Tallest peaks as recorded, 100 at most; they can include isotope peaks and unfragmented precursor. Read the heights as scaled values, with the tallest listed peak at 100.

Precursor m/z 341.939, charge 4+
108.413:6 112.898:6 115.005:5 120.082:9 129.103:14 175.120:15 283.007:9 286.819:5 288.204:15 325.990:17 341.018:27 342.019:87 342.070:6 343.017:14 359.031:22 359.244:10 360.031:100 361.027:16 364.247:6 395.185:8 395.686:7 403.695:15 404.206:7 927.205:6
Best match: KAEQPHDLSAIR
Assignment confidence: 90%
Elemental formula: C58H97N19O19 | Theoretical neutral mass: 1363.7208 Da | Bonds covered: 4 of 11 | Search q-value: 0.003 | Residues the ladder does not order: K1-D7, L8-S9
Annotated peaks: [(175.120, "y1+"), (288.204, "y2+"), (359.244, "y3+"), (395.185, "b7-NH3++"), (395.686, "b7-NH3++ isotope"), (403.695, "b7++")]

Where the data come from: The origin of the sample is Saccharomyces cerevisiae. Experimental condition: material: mitochondria; genotype: fmp40 deletion; method: Orbitrap Exploris 480, DDA positive mode. The enzyme used for digestion was trypsin. MS2 fragmentation method: HCD.